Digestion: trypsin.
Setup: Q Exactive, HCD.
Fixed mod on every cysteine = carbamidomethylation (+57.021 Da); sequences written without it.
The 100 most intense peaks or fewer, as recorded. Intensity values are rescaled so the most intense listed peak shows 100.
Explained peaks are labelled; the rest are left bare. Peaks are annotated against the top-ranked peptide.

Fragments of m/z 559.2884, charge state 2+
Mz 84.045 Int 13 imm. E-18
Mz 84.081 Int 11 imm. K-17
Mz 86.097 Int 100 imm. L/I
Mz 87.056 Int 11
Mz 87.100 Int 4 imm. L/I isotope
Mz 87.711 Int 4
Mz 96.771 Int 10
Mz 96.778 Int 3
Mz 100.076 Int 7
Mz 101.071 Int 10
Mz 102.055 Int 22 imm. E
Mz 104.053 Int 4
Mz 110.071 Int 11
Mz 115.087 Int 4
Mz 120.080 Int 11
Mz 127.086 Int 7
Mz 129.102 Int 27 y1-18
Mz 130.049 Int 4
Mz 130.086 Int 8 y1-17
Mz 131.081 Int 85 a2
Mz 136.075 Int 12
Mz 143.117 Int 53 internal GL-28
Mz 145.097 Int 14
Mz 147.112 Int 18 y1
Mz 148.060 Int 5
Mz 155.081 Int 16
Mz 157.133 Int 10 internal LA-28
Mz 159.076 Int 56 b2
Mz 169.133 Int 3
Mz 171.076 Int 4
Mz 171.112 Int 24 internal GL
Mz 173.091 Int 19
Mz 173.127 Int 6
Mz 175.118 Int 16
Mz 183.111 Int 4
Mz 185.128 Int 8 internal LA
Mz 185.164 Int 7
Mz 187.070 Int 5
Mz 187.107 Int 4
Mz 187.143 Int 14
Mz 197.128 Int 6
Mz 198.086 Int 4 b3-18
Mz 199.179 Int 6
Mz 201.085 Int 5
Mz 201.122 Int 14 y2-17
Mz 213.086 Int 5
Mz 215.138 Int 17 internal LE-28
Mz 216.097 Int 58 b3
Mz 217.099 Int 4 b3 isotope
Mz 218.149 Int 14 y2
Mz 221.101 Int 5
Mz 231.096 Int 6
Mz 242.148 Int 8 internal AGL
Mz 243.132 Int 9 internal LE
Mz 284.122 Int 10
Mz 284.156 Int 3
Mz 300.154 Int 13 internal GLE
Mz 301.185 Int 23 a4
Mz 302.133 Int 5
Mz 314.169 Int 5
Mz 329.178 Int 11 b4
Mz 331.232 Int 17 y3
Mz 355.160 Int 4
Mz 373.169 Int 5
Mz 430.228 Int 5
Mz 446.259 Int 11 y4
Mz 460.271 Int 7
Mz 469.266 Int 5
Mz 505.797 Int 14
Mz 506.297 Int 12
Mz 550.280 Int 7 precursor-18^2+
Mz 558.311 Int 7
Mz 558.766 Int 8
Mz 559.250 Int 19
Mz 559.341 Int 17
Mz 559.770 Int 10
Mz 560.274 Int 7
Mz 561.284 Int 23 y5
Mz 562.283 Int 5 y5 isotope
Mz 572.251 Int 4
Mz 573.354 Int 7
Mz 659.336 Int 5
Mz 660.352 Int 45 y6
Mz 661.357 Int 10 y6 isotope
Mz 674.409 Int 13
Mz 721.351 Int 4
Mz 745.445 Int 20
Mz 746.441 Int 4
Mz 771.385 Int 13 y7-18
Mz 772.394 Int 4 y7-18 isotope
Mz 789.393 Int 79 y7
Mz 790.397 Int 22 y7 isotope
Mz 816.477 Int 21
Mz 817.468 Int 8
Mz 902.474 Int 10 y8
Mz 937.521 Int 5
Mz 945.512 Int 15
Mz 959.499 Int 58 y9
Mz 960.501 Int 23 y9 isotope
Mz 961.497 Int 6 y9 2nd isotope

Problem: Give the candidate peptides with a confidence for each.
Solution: SAGLEVDDLAK
Match confidence: almost certain

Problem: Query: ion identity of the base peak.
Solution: The peak at m/z 86.097 is the ion imm. L/I, which here means the immonium ion of leucine or isoleucine.